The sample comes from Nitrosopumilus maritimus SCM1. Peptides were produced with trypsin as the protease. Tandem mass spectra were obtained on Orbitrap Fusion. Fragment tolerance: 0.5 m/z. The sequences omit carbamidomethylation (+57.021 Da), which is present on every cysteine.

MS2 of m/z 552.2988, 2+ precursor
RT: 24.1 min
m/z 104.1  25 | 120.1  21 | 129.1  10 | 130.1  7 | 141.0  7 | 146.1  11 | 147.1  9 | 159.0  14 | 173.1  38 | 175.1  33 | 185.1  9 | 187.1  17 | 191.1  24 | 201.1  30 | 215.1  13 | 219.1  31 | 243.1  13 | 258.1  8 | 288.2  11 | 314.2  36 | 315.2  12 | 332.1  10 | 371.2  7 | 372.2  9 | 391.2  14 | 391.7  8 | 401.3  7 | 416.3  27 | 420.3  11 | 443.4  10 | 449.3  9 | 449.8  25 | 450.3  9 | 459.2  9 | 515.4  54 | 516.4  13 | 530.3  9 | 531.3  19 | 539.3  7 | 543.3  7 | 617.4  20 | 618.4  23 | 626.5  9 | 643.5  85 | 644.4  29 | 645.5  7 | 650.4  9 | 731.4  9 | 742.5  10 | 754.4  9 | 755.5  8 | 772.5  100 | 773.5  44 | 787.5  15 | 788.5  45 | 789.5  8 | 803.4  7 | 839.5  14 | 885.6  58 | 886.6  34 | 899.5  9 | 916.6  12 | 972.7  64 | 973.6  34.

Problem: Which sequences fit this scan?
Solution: MSLEQVQLR
Assignment confidence: 99%

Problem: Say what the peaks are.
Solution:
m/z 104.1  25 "n/a" | 120.1  21 "n/a" | 129.1  10 "n/a" | 130.1  7 "n/a" | 141.0  7 "n/a" | 146.1  11 "n/a" | 147.1  9 "n/a" | 159.0  14 "n/a" | 173.1  38 "n/a" | 175.1  33 "y1" | 185.1  9 "n/a" | 187.1  17 "n/a" | 191.1  24 "a2" | 201.1  30 "b2-H2O" | 215.1  13 "n/a" | 219.1  31 "b2" | 243.1  13 "n/a" | 258.1  8 "n/a" | 288.2  11 "y2" | 314.2  36 "b3-H2O" | 315.2  12 "n/a" | 332.1  10 "b3" | 371.2  7 "n/a" | 372.2  9 "n/a" | 391.2  14 "n/a" | 391.7  8 "n/a" | 401.3  7 "n/a" | 416.3  27 "y3" | 420.3  11 "n/a" | 443.4  10 "y7++ or b4-H2O" | 449.3  9 "n/a" | 449.8  25 "n/a" | 450.3  9 "n/a" | 459.2  9 "n/a" | 515.4  54 "y4" | 516.4  13 "y4 13C" | 530.3  9 "n/a" | 531.3  19 "n/a" | 539.3  7 "n/a" | 543.3  7 "precursor-H2O++" | 617.4  20 "n/a" | 618.4  23 "n/a" | 626.5  9 "n/a" | 643.5  85 "y5" | 644.4  29 "y5 13C" | 645.5  7 "n/a" | 650.4  9 "n/a" | 731.4  9 "n/a" | 742.5  10 "n/a" | 754.4  9 "n/a" | 755.5  8 "n/a" | 772.5  100 "y6" | 773.5  44 "y6 13C" | 787.5  15 "n/a" | 788.5  45 "n/a" | 789.5  8 "n/a" | 803.4  7 "n/a" | 839.5  14 "n/a" | 885.6  58 "y7" | 886.6  34 "y7 13C" | 899.5  9 "n/a" | 916.6  12 "n/a" | 972.7  64 "y8" | 973.6  34 "y8 13C".

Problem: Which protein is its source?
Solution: SNF7 (Nmar_0061, A9A552), residues 100 to 108.